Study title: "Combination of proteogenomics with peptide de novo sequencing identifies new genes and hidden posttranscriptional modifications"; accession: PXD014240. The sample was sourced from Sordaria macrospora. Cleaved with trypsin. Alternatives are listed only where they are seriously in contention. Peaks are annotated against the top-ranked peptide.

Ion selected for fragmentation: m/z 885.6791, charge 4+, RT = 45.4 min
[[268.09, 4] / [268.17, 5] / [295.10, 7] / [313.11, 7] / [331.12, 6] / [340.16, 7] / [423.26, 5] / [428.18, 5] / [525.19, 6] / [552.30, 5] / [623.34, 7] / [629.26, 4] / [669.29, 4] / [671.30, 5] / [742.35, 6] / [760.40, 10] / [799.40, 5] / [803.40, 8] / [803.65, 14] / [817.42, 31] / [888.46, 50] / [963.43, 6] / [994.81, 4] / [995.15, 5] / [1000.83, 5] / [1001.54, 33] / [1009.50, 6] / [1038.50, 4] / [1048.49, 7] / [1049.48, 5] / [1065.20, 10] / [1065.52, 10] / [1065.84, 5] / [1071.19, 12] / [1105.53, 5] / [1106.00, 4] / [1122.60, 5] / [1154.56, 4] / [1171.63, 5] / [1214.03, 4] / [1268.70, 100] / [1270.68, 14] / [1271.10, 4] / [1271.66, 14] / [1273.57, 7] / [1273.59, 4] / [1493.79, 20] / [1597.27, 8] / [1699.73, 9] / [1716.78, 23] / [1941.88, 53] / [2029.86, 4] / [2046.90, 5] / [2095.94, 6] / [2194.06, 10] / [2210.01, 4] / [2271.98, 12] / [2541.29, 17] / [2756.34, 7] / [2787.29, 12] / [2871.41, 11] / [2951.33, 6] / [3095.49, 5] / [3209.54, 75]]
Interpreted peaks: y3 +YIK 423.26 | y4 +E 552.30 | y5 +A 623.34 | y6 +H 760.40 | y7 +G 817.42 | y8 +A 888.46 | y9 +I 1001.54 | y11 +GL 1171.63 | y12 +P 1268.70 | y14 +PQ 1493.79 | y20 2194.06 | y23 +PHI 2541.29 | y25 +TN 2756.34 | y29 3209.54 | b3 +(ac)-SSN 331.12 | b4 +P 428.18 | b18 2046.90 | b20 +PQ 2271.98 | y7-H2O 799.40 | y28-NH3 3095.49 | b3-H2O 313.11 | b5-NH3 525.19 | b18-NH3 2029.86 | PGL internal 268.17 | PNQ internal 340.16 | PNQNTN internal 669.29
Call: (ac)-SSNPNQNTNPHIDDRDAQPQPGLIAGHAEYIK 90%
Monoisotopic mass: 3538.6825 Da
Mass error: +1.3 ppm
Share of listed intensity explained: 58%
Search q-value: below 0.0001
From protein: Uncharacterized protein (SMACR_03041, A0A8S8ZVW5)
Species: Sordaria macrospora
Neutral mass: 3538.687 Da